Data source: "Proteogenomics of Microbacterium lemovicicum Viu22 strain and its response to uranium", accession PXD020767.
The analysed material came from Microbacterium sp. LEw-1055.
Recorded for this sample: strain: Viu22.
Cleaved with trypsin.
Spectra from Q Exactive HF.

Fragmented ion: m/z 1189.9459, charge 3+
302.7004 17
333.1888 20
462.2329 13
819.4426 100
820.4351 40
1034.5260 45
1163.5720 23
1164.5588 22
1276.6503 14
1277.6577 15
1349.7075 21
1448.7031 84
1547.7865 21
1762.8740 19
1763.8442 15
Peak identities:
ion	m/z
y3	333.19
y4	462.23
y7	819.44
y9	1034.53
y10	1163.57
y11	1276.65
y11 M+1	1277.66
b12	1349.71
y13	1448.70
y14	1547.79
y17	1762.87
ID: LQATEEPRPDVIITEIGGTVGDIESQPFIESAR, high
Modified residues: none; Chemical formula: C155H251N41O55; Calculated mass: 3566.8104 Da; Mass error: +1.5 ppm; Intensity explained: 80%; Observed mass: 3566.816 Da